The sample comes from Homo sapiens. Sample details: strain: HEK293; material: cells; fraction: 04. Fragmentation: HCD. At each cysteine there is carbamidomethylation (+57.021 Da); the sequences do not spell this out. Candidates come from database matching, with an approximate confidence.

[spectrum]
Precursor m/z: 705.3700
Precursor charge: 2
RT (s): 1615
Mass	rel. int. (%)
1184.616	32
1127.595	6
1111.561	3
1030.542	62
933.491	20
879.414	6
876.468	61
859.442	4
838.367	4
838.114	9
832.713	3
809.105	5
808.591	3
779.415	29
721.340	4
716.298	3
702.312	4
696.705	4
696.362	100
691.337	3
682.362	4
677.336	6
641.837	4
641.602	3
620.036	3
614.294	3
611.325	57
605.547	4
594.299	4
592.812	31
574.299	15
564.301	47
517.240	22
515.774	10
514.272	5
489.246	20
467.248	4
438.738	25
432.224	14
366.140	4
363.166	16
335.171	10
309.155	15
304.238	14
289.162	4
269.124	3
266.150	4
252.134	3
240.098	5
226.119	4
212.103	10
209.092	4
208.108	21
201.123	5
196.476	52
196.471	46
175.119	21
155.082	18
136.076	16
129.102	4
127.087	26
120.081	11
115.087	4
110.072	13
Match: QPGPPGPPAPPQNR
Posterior probability: 99%
Mods: none
Explained intensity: 67%
Bond coverage: 11 of 13
Precursor neutral mass: 1408.725 Da
Interpreted peaks:
696.362 → precursor-H2O 2+
1030.542 → y(10)
876.468 → y(8)
611.325 → y(5)
564.301 → y(11) 2+
1184.616 → y(12)
592.812 → y(12) 2+
779.415 → y(7)
127.087 → internal PG-CO
438.738 → y(8) 2+
517.240 → b(6)-NH3
208.108 → b(2)-H2O
175.119 → y(1)
933.491 → y(9)
155.082 → internal PG
363.166 → b(4)-NH3
309.155 → internal GPPG
515.774 → y(10) 2+
1127.595 → y(11)
514.272 → y(4)
682.362 → y(6)
289.162 → y(2)
594.299 → y(5)-NH3
226.119 → b(2)
859.442 → y(8)-NH3
209.092 → b(2)-NH3
467.248 → y(9) 2+
266.150 → internal PPA
614.294 → b(7)-NH3
252.134 → internal PGP